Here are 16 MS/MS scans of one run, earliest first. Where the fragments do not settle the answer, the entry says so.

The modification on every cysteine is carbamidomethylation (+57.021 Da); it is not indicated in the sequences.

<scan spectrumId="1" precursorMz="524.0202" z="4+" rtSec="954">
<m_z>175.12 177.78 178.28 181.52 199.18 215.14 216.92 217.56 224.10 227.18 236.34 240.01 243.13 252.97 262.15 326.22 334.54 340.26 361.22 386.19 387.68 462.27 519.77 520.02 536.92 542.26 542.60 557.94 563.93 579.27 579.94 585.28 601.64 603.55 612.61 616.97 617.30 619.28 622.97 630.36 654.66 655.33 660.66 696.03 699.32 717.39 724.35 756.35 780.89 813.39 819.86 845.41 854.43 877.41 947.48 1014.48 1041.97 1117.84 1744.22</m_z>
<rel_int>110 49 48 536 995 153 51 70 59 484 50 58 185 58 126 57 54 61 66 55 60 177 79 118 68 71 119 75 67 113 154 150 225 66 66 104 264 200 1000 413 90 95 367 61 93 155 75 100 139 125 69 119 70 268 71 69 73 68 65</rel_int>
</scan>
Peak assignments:
* 175.12 = y1 +R
* 262.15 = y2 +S
* 361.22 = y3 +V
* 462.27 = y4 +T
* 630.36 = y6 +PA
* 717.39 = y7 +S
* 877.41 = y8 +C
* 1014.48 = y9 +H
* 699.32 = y12++ +HM(+15.99)V
* 756.35 = y13++ +N
* 542.26 = y14+++ +I
* 585.28 = y15+++ +E
* 622.97 = y16+++ +L
* 660.66 = y17+++ +L
* 227.18 = b2 +LL
* 340.26 = b3 +L
* 780.89 = b13++
* 724.35 = y13-CH4SO++
* 199.18 = a2
* 519.77 = parent-NH3++++
* 215.14 = internal LE-CO
* 243.13 = internal LE
* 520.02 = parent-NH3++++ M+1
* 542.60 = y14+++ M+1
Sequence: LLLEINHM(+15.99)VHCSPATVSR - secure, 99%
Mods: oxidation on M8 | Share of listed intensity explained: 61%

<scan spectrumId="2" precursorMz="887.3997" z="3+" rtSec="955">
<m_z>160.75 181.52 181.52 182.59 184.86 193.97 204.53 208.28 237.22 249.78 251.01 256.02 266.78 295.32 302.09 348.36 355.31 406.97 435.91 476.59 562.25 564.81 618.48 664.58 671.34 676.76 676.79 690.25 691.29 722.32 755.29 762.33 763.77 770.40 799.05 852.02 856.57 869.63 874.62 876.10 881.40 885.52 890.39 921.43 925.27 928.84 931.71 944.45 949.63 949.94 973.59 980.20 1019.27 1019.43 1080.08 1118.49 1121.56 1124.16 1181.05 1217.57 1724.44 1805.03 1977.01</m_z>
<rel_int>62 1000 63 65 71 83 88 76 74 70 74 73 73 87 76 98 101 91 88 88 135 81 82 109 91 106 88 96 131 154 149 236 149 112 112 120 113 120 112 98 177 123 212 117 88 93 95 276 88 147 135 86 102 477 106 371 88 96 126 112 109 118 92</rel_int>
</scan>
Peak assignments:
* 562.25 = y4
* 691.29 = y5 +E
* 762.33 = y6 +A
* 890.39 = y7 +Q
* 1019.43 = y8 +E
* 1118.49 = y9 +V
* 1217.57 = y10 +V
* 944.45 = y16++
* 722.32 = b14++
* 949.94 = b18++
* 755.29 = b8-H2O
* 881.40 = parent-H2O+++
* 671.34 = internal PSKTEQ
Sequence: EGGGSQEQPSKTEQVVEQAEEEER - probable, 90%
Mods: none | Share of listed intensity explained: 32% | Protein match: Rab proteins geranylgeranyltransferase component A (CHLRE_10g425550v5, A0A2K3D9H1)

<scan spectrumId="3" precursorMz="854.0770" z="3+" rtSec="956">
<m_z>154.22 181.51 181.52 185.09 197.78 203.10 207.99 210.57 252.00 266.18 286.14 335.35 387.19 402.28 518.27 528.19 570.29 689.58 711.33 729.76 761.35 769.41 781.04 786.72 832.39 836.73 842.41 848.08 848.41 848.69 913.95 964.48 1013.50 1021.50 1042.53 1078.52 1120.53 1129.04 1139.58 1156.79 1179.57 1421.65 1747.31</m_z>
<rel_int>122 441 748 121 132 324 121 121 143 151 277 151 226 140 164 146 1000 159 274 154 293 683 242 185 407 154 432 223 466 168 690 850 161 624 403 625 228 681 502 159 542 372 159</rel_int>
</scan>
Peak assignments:
* 518.27 = y6
* 761.35 = y9 +GAD
* 832.39 = y10 +A
* 1042.53 = y12 +PL
* 1139.58 = y13 +P
* 570.29 = y13++
* 769.41 = y16++ +ERL
* 913.95 = y19++ +SSD
* 1021.50 = y21++ +NT
* 1078.52 = y22++ +N
* 1129.04 = y23++ +T
* 1179.57 = y24++ +T
* 786.72 = y24+++
* 203.10 = b2 +TT
* 1421.65 = b13
* 711.33 = b13++
* 964.48 = b19++
* 1120.53 = y23-NH3++
* 185.09 = b2-H2O
* 286.14 = b3-H2O
* 387.19 = b4-H2O
* 848.08 = parent-H2O+++
* 848.41 = parent-NH3+++
Sequence: TTTTNNTSSDERLPPLAGADAAGGSR - probable, 90%
Mods: none | Share of listed intensity explained: 71%

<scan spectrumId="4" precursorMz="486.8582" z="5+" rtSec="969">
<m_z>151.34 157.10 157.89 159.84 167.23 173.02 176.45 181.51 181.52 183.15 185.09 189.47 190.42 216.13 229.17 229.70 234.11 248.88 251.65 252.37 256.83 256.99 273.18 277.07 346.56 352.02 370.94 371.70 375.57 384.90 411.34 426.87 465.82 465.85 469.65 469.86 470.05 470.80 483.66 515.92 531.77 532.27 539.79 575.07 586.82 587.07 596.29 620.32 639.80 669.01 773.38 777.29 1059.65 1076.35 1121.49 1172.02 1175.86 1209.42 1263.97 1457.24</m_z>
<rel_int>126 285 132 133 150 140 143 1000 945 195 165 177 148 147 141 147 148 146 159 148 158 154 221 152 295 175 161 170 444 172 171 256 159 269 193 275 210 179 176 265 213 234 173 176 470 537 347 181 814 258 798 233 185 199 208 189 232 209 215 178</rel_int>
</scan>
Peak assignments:
* 531.77 = y8++
* 596.29 = y9++ +E
* 639.80 = y10++ +S
* 426.87 = y10+++
* 773.38 = y13++ +PAV
* 515.92 = y13+++
* 669.01 = y17+++
* 185.09 = b2 +SP
* 384.90 = b11+++
* 157.10 = a2
* 532.27 = y8++ M+1
Sequence: SPLKFPSKPAVSEECRDLIEK - probable, 90%
Mods: only the fixed ones | Share of listed intensity explained: 25% | Protein match: Phototropin (PHOT, Q8LPD9)

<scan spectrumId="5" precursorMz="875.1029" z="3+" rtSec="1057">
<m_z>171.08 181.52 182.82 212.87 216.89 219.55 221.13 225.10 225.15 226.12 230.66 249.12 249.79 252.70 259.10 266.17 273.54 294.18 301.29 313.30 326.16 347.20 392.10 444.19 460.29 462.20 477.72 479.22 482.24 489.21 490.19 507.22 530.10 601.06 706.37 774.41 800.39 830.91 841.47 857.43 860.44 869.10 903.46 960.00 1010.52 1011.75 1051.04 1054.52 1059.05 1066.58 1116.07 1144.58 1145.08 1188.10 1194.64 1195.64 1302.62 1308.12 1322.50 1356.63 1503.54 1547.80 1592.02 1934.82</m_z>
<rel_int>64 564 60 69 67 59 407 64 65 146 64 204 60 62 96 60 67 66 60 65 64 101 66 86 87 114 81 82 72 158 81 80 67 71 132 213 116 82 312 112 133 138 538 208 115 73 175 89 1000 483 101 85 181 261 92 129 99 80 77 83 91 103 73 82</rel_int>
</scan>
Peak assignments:
* 347.20 = y3 +TAR
* 460.29 = y4 +I
* 841.47 = y7 +PFH
* 1066.58 = y9 +PQ
* 1194.64 = y10 +Q
* 1547.80 = y13 +PQQ
* 774.41 = y13++
* 903.46 = y16++ +SGN
* 960.00 = y17++ +I
* 1010.52 = y18++ +T
* 1059.05 = y19++ +P
* 1116.07 = y20++ +N
* 1144.58 = y21++ +G
* 1188.10 = y22++ +S
* 249.12 = b2 +TF
* 507.22 = b5 +SGN
* 489.21 = b5-H2O
* 490.19 = b5-NH3
* 800.39 = b8-H2O
* 221.13 = a2
* 479.22 = a5
* 869.10 = parent-H2O+++
* 226.12 = internal PQ
* 259.10 = internal SGN
* 482.24 = internal PQQQ
* 1145.08 = y21++ M+1
* 1195.64 = y10 M+1
Sequence: TFSGNPTISGNPQQQPQPFHITAR - secure, 99%
Mods: none | Share of listed intensity explained: 62% | Protein match: Calcium-transporting ATPase (CHLRE_02g145100v5, A0A2K3E3U6)

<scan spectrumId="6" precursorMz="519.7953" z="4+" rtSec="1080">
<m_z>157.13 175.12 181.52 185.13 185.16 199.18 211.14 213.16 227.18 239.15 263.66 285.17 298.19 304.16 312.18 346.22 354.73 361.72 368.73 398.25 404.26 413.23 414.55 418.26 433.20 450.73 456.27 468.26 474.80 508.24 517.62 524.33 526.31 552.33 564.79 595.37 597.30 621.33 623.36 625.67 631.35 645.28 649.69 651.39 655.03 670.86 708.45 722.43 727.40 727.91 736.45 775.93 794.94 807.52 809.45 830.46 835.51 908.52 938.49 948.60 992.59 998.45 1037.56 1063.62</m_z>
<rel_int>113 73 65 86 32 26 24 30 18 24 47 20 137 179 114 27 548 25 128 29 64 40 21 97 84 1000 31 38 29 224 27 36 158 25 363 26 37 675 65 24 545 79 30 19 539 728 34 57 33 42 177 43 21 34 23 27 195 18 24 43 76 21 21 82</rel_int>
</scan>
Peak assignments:
* 175.12 = y1 +R
* 304.16 = y2 +E
* 433.20 = y3 +E
* 645.28 = y5 +PD
* 450.73 = y7++ +VR
* 508.24 = y8++ +D
* 564.79 = y9++ +L
* 621.33 = y10++ +L
* 414.55 = y10+++
* 670.86 = y11++ +V
* 727.40 = y12++ +L
* 775.93 = y13++ +P
* 517.62 = y13+++
* 631.35 = y16+++ +GRQ
* 655.03 = y17+++ +A
* 185.13 = b2 +LA
* 398.25 = b4 +GR
* 526.31 = b5 +Q
* 263.66 = b5++
* 623.36 = b6 +P
* 312.18 = b6++
* 736.45 = b7 +L
* 368.73 = b7++
* 835.51 = b8 +V
* 418.26 = b8++
* 948.60 = b9 +L
* 474.80 = b9++
* 998.45 = y8-NH3
* 157.13 = a2
* 595.37 = a6
* 708.45 = a7
* 807.52 = a8
* 185.16 = internal LV-CO
* 199.18 = internal LL-CO
* 211.14 = internal PL
* 213.16 = internal LV
* 227.18 = internal LL
* 285.17 = internal RQ
* 413.23 = internal AGRQ
* 468.26 = internal DVRP
* 727.91 = y12++ M+1
Sequence: LAGRQPLVLLDVRPDEER - secure, 99%
Mods: none | Share of listed intensity explained: 81% | Protein match: Uncharacterized protein (CHLRE_17g718750v5, A0A2K3CQ70)

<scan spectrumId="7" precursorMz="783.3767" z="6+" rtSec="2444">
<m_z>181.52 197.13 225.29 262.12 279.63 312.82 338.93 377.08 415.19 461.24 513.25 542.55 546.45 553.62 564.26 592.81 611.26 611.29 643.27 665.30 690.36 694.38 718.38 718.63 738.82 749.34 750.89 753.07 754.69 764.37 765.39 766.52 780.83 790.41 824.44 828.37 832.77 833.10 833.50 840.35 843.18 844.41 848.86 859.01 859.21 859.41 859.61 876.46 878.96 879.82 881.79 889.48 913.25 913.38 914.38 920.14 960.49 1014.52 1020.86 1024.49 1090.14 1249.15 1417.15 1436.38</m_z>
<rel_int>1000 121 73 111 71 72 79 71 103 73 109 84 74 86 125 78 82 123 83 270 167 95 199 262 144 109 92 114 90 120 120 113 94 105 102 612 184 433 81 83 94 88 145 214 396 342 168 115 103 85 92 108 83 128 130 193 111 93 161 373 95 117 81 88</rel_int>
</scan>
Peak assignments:
* 564.26 = y4
* 665.30 = y5 +T
* 828.37 = y6 +Y
* 1024.49 = y8 +PV
* 738.82 = y11++ +YEC
* 848.86 = y13++ +GY
* 913.38 = y14++ +E
* 765.39 = b14++
* 878.96 = b16++ +QV
* 694.38 = b19+++ +KPV
* 832.77 = b23+++
* 881.79 = b24+++ +F
* 764.37 = y6-CH4SO
* 960.49 = y8-CH4SO
* 840.35 = y13-NH3++
* 461.24 = internal PVYT
* 833.10 = b23+++ M+1
Sequence: DSKPNELHPAMPVLQVKPVTADQFNLEGYYECPVYTNM(+15.99)QR - probable, 90%
Mods: oxidation on M38 | Share of listed intensity explained: 33%

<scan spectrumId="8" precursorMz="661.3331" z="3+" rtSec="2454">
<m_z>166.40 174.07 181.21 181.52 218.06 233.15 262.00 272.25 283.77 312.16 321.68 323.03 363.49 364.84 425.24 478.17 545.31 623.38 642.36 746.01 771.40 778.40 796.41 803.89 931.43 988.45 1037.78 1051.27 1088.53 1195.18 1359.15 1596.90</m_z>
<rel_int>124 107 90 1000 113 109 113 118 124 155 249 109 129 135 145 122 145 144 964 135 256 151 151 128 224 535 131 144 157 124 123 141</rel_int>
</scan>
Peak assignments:
* 545.31 = y5
* 642.36 = y6 +P
* 321.68 = y6++
* 771.40 = y7 +E
* 931.43 = y8 +C
* 988.45 = y9 +G
* 796.41 = b7
* 778.40 = b7-H2O
* 218.06 = internal GC
* 312.16 = internal PVD
* 425.24 = internal LPVD
* 623.38 = internal PVDLVV
Sequence: EELPVDLVVGCEPPSVSR - probable, 90%
Mods: only the fixed ones | Share of listed intensity explained: 49% | Protein match: Cilia- and flagella-associated protein 61 (CFAP61, A8IF44)

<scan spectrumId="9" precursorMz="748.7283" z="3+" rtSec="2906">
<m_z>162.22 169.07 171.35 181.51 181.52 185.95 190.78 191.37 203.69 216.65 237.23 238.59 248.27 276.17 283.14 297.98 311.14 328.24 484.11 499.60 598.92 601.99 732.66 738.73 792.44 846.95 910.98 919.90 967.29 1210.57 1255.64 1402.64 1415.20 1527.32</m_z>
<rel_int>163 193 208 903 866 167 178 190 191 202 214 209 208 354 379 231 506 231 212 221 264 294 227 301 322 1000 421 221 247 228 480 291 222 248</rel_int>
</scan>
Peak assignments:
* 276.17 = y2 +TR
* 1255.64 = y10
* 846.95 = y14++
* 910.98 = y15++ +Q
* 311.14 = b2 +YF
* 283.14 = a2
Sequence: YFLQPVLQPSYELFKDTR - probable, 90%
Mods: none | Share of listed intensity explained: 29%

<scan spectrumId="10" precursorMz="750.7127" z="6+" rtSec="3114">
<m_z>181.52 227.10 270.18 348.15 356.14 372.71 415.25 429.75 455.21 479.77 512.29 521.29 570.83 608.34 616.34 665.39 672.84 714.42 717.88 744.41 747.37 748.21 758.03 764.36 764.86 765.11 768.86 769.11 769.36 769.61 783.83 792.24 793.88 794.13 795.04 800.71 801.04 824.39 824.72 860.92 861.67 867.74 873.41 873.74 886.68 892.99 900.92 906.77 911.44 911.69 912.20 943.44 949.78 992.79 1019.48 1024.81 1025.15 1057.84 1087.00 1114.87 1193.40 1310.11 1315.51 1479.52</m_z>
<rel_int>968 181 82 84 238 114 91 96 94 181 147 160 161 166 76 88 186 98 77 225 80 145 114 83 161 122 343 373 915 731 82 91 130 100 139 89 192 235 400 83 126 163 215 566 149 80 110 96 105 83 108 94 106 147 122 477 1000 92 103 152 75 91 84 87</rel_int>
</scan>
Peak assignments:
* 672.84 = y11++
* 800.71 = y21+++
* 824.39 = y22+++ +A
* 873.41 = y23+++ +F
* 1024.81 = y27+++
* 1057.84 = y28+++ +V
* 616.34 = b5
* 744.41 = b6 +Q
* 372.71 = b6++
* 479.77 = b8++ +LT
* 608.34 = b11++ +TVG
* 714.42 = b13++ +LV
* 521.29 = b9-H2O++
* 570.83 = b10-H2O++
* 801.04 = y21+++ M+1
* 824.72 = y22+++ M+1
* 873.74 = y23+++ M+1
* 1025.15 = y27+++ M+1
Sequence: KM(+15.99)LINQLTTVGLVPEEVFAEVKEDGPDADGNFHEYLLSHK - probable, 90%
Mods: oxidation on M2 | Share of listed intensity explained: 37% | Protein match: MIR domain-containing protein (CHLRE_16g665450v5, A0A2K3CTW4)

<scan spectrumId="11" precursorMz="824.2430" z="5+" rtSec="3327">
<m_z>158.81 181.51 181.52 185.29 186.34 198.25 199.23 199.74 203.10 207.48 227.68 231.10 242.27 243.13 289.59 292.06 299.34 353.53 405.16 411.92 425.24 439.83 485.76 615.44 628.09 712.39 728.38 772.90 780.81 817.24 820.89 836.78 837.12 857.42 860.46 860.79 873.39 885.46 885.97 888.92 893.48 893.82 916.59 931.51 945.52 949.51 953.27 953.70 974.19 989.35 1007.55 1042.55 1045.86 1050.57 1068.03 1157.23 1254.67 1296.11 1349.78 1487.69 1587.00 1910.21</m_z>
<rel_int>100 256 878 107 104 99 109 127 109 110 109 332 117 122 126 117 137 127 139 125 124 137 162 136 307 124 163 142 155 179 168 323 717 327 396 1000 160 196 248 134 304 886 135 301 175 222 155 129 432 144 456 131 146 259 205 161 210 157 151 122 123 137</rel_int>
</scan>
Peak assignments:
* 945.52 = y8
* 885.46 = y17++
* 949.51 = y18++ +K
* 1042.55 = y19++ +W
* 1254.67 = y23++
* 836.78 = y23+++
* 860.46 = y24+++ +A
* 893.48 = y25+++ +V
* 974.19 = y27+++ +EL
* 231.10 = b2 +TE
* 405.16 = b4 +SS
* 728.38 = b7 +PLL
* 857.42 = b8 +E
* 203.10 = a2
* 425.24 = internal PDIV
* 837.12 = y23+++ M+1
* 860.79 = y24+++ M+1
* 885.97 = y17++ M+1
* 893.82 = y25+++ M+1
Sequence: TESSPLLEIQVELVAPDIVWKPDLGEGGAKPGLRDM(+15.99)IK - probable, 90%
Mods: oxidation on M36 | Share of listed intensity explained: 46%

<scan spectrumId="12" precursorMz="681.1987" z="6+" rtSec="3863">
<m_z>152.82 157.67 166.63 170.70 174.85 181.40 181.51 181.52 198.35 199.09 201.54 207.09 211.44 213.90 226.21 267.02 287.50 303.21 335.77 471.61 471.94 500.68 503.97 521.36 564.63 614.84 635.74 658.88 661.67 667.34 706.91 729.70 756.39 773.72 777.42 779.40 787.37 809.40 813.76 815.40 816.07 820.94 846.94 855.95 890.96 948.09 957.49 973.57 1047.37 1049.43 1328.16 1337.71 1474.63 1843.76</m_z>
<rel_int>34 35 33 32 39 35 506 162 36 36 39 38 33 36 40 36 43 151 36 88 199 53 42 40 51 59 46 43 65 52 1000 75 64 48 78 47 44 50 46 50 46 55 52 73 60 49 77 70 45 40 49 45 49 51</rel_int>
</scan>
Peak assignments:
* 303.21 = y2 +KR
* 973.57 = y8
* 706.91 = y13++
* 471.61 = y13+++
* 614.84 = b11++
* 777.42 = b14++ +PVE
* 820.94 = b15++ +S
* 667.34 = b19+++
* 815.40 = b23+++
* 890.96 = b17-H2O++
Sequence: DVLHTVAELHLPVESSANSQGVCLLPAATVETLLVDKR - uncertain, 60%

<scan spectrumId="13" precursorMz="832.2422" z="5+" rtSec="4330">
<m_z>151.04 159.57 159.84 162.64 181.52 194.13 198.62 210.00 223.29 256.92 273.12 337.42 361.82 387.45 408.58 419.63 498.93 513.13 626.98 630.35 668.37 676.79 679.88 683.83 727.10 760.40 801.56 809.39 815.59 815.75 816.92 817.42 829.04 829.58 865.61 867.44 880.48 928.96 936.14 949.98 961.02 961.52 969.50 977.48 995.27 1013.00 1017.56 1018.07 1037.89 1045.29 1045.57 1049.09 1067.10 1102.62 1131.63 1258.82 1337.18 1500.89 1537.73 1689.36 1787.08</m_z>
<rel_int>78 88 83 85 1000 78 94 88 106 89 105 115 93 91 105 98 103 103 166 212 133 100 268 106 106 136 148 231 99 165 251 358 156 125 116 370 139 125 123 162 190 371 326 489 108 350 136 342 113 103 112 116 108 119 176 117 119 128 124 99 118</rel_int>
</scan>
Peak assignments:
* 630.35 = y10++
* 679.88 = y11++ +V
* 816.92 = y13++ +NC
* 867.44 = y14++ +T
* 977.48 = y16++ +GY
* 1013.00 = y17++ +A
* 880.48 = b9
* 961.02 = b18++
* 1017.56 = b19++ +L
* 1067.10 = b20++ +V
* 1102.62 = b21++ +A
* 817.42 = y13++ M+1
* 961.52 = b18++ M+1
Sequence: IPLVLDGDGLFLVAREPDLVAGYTNCVLTPNLNEFRR - probable, 90%
Mods: only the fixed ones | Share of listed intensity explained: 33% | Protein match: ATP-dependent (S)-NAD(P)H-hydrate dehydratase (CHLRE_06g250500v5, A0A2K3DLX4)

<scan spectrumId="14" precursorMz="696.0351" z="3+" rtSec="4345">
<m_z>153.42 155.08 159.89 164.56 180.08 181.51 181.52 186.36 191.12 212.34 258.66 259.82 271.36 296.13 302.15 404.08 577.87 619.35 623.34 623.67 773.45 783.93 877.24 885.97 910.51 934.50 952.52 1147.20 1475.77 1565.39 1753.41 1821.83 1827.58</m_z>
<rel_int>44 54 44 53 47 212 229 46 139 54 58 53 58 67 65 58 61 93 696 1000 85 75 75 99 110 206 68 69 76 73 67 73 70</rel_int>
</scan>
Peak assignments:
* 773.45 = y7
* 910.51 = y8 +H
* 619.35 = y11++ +LVD
* 783.93 = y14++ +IDT
* 885.97 = y16++ +GF
* 934.50 = y17++ +P
* 623.34 = y17+++
* 191.12 = a2
* 623.67 = y17+++ M+1
Sequence: AFPGFIDTLVDHLDVAISR - probable, 90%
Mods: none | Share of listed intensity explained: 59% | Protein match: Carbonic anhydrase (Cah6, Q6S7R9)

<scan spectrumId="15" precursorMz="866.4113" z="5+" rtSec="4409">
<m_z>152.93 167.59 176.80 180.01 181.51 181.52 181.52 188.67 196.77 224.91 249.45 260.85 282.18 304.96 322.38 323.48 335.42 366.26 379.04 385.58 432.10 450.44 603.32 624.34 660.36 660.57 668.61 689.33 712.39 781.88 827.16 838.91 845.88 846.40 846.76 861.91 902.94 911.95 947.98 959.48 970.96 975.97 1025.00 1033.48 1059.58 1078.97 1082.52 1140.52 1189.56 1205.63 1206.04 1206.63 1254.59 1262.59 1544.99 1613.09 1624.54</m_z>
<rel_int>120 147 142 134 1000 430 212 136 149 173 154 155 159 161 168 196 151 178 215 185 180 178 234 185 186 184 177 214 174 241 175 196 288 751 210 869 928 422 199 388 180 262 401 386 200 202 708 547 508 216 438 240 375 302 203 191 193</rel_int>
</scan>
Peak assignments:
* 1059.58 = y10
* 781.88 = y14++
* 846.40 = y15++ +E
* 902.94 = y16++ +L
* 959.48 = y17++ +L
* 1025.00 = y18++ +M
* 1082.52 = y19++ +D
* 1189.56 = y21++ +DV
* 282.18 = b3 +APL
* 1205.63 = b12
* 603.32 = b12++
* 861.91 = b16++
* 975.97 = b18++ +VE
* 1033.48 = b19++ +D
* 1140.52 = b21++ +VD
* 1206.04 = b22++ +M
* 1262.59 = b23++ +L
* 1206.63 = b12 M+1
Sequence: APLAQGRPADDILCEDVEDVDMLLEDEMQGISDKNLANK - probable, 90%
Mods: only the fixed ones | Share of listed intensity explained: 48% | Protein match: Uncharacterized protein (CHLRE_05g241900v5, A0A2K3DSJ4)

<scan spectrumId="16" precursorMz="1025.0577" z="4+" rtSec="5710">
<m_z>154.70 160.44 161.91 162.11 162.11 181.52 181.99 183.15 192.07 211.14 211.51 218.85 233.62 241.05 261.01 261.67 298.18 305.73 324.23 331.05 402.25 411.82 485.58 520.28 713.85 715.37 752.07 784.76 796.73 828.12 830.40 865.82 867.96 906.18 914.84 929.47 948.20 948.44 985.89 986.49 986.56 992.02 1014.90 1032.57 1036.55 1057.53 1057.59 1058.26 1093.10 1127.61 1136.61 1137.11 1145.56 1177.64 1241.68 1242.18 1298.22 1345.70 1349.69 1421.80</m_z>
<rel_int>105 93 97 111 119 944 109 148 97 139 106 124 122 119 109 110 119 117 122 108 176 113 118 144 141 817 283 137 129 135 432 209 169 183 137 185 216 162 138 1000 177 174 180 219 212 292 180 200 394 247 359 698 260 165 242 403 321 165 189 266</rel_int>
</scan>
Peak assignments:
* 402.25 = y3 +NLR
* 715.37 = y6 +PTD
* 830.40 = y7 +D
* 929.47 = y8 +V
* 986.49 = y9 +G
* 1057.53 = y10 +A
* 520.28 = b4
* 992.02 = b18-NH3++
* 1127.61 = b21-NH3++
* 298.18 = internal LSP
* 324.23 = internal PLI
Sequence: KYVEPPVLDLAETLKDSTALSPLIFVLSAGVDPTDNLR - uncertain, 60%

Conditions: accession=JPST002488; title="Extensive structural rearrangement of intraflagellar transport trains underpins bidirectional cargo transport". The sample under study is from Chlamydomonas reinhardtii. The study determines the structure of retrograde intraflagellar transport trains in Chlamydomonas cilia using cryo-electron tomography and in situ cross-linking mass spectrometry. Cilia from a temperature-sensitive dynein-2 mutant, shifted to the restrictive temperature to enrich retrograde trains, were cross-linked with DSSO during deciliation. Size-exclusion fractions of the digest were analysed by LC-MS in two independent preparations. Experimental condition: strain: CC-4422 (dhc1b-3, mt+); genotype: dhc1b-3 temperature-sensitive dynein-2 heavy chain mutant; material: cilia; treatment: 34 °C for 10 hours, in situ DSSO cross-linking; medium: Tris-acetate-phosphate (TAP); extract: DSSO cross-linked peptides, size exclusion chromatography fraction; fraction: SEC B2. Protease used: trypsin. Spectra were acquired on Orbitrap Eclipse.